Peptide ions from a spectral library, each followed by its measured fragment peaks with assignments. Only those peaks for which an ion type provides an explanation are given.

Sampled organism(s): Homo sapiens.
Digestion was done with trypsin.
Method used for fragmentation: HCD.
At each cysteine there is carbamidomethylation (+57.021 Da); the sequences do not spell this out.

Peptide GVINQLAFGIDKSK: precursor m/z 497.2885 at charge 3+
	(129.103;100) (a2)
	(865.485;52) (y8)
	(794.446;44) (y7)
	(647.378;38) (y6)
	(356.196;33) (int. INQ)
	(978.570;30) (y9)
	(610.842;28) (y11^2)
	(243.111;28) (int. NQ)
	(667.383;23) (y12^2)
	(120.082;20) (Imm-F)
	(157.099;20) (b2)
	(545.311;17) (y10-17^2)
	(477.271;15) (y4)
	(362.242;14) (y3)
	(228.136;13) (int. IN)
	(544.813;12) (y10-18^2)
	(234.146;10) (y2)
	(427.234;9) (int. NQLA)
	(602.325;8) (y11-17^2)
	(397.726;8) (y7^2)
	(553.816;8) (y10^2)
	(244.133;6) (int. DK)
	(590.356;6) (y5)
	(489.788;5) (y9^2)
	(1089.611;5) (y10-17)
	(242.151;5) (int. QL)
	(469.280;4) (int. INQL)
	(659.372;4) (y12-17^2 M+1)
	(1106.635;4) (y10)
	(512.287;4) (b5)
	(324.192;4) (y6^2)
	(147.114;4) (y1)
	(847.474;4) (y8-18)
	(214.157;3) (int. QL-28)
	(658.867;3) (y12-17^2)
	(313.190;3) (int. QLA)
	(629.365;3) (y6-18)
	(270.184;3) (b3)
	(130.087;3) (y1-17)
	(200.141;3) (int. IN-28)
	(776.436;3) (y7-18)
	(185.130;3) (int. LA)
	(960.563;3) (y9-18)
Confidence in the match: 99%

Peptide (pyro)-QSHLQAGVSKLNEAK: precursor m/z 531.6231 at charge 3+
	(129.103;100) (y1-18)
	(705.335;81) (b7)
	(789.452;73) (y7)
	(577.276;73) (b5)
	(336.132;71) (b3)
	(218.151;60) (y2)
	(574.325;59) (y5)
	(147.114;40) (y1)
	(648.313;39) (b6)
	(449.217;36) (b4)
	(395.228;31) (y7^2)
	(130.088;31) (y1-17)
	(110.073;29) (Imm-H)
	(461.239;29) (y4)
	(421.222;27) (a4)
	(804.409;26) (b8)
	(564.313;25) (y11-17^2)
	(308.139;21) (a3)
	(563.824;19) (y11-18^2)
	(572.826;19) (y11^2)
	(688.349;18) (b13^2)
	(945.542;17) (y9)
	(702.420;17) (y6)
	(508.793;16) (y10^2)
	(318.124;13) (b3-18)
	(351.712;9) (y6^2)
	(776.410;9) (a8)
	(557.810;9) (b11-18^2)
Confidence in the match: 99%

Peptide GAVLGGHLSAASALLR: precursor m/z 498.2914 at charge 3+
	(788.462;100) (y8)
	(633.370;58) (y13^2)
	(901.547;53) (y9)
	(576.828;44) (y12^2)
	(228.134;43) (b3)
	(252.109;36) (int. GGH)
	(365.193;30) (int. LGGH)
	(701.433;25) (y7)
	(630.393;22) (y6)
	(559.361;21) (y5)
	(110.072;18) (Imm-H)
	(519.807;15) (y10^2)
	(682.905;14) (y14^2)
	(185.165;14) (int. VL-28)
	(175.119;13) (y1)
	(472.324;10) (y4)
	(567.821;9) (y12-18^2)
	(401.285;9) (y3)
	(129.066;9) (b2)
	(251.150;7) (int. HL)
	(195.088;7) (int. GH)
	(548.319;6) (y11^2)
	(770.448;6) (y8-18)
	(624.364;6) (y13-18^2)
	(223.155;5) (int. HL-28)
	(271.176;5) (y2-17)
	(288.203;4) (y2)
	(213.160;4) (int. VL)
	(1152.657;4) (y12)
	(624.858;3) (y13-17^2)
	(883.545;2) (y9-18)
	(167.093;2) (int. GH-28)
	(423.237;2) (b10-18^2)
Confidence in the match: 99%

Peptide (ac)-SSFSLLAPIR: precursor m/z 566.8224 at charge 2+
	(569.377;100) (y5)
	(456.293;69) (y4)
	(769.492;68) (y7)
	(916.560;47) (y8)
	(120.081;41) (Imm-F)
	(199.071;40) (b2-18)
	(682.461;35) (y6)
	(385.256;30) (y3)
	(368.229;20) (y3-17)
	(433.172;17) (b4-18)
	(175.119;16) (y1)
	(346.139;10) (b3-18)
	(439.266;6) (y4-17)
	(546.256;6) (b5-18)
	(217.081;6) (b2)
	(1003.592;6) (y9)
	(207.113;5) (int. SF-28)
	(189.087;5) (a2)
	(217.098;5) (int. SF-18)
	(183.149;5) (int. PI-28)
	(330.180;5) (int. FSL-18)
	(235.108;4) (int. SF)
	(898.548;4) (y8-18)
	(173.129;4) (int. SL-28)
	(211.144;3) (int. PI)
	(201.123;3) (int. SL)
	(451.182;2) (b4)
	(751.483;2) (y7-18)
	(271.176;2) (y2-17)
	(314.207;2) (int. SLL)
	(282.181;2) (int. LAP)
	(348.192;2) (int. FSL)
Confidence in the match: 99%